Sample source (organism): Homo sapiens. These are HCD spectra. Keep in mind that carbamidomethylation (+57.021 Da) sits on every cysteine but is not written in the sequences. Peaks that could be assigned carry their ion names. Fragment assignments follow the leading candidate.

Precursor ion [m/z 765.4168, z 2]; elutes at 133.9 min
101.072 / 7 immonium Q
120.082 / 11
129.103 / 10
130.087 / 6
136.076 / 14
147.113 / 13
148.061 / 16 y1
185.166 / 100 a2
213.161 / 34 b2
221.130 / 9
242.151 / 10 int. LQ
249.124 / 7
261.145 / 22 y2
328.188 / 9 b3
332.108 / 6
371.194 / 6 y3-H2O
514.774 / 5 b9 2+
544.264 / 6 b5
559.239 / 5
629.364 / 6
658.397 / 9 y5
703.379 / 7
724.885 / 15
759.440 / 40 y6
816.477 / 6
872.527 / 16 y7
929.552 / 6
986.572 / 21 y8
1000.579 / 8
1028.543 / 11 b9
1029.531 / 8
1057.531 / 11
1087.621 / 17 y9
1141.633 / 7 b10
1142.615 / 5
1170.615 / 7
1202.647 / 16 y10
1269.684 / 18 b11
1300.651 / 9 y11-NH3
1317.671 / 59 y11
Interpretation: VIDDTNITRLQLE (almost certain, 99%)
Molecular formula: C65H112N18O24; Precursor mass error: +6.1 ppm; Cleavages seen: 11 of 12; Source protein: Keratin, type I cytoskeletal 18 (KRT18, P05783); Protein's organism: Homo sapiens; Order not fixed by the main ion series: V1-I2